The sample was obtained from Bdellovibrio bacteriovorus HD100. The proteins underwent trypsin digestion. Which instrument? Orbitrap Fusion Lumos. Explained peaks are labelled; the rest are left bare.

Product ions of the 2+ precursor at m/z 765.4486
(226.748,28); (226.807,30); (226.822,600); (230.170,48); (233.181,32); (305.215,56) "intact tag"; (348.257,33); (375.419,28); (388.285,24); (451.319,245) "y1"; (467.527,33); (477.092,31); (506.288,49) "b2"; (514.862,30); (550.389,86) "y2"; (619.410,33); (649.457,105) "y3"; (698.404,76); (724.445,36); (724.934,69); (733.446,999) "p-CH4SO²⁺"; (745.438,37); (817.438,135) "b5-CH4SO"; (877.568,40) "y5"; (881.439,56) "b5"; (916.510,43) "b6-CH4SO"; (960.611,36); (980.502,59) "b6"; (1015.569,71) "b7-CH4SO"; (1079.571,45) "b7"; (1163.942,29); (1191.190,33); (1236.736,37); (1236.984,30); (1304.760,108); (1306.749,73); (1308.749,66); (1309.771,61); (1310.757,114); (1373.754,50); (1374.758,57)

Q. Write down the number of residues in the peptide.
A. 8 residues long.

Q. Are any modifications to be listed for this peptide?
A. Yes. To be listed: a TMTpro tag on the N-terminus, oxidation on M3 and a TMTpro tag on K8.

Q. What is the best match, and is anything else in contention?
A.
1. [TMTpro]-NSM[Oxidation]LDVVK[TMTpro], 98%

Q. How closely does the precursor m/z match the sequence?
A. With a calculated m/z of 765.4463, the error comes to +3.0 ppm.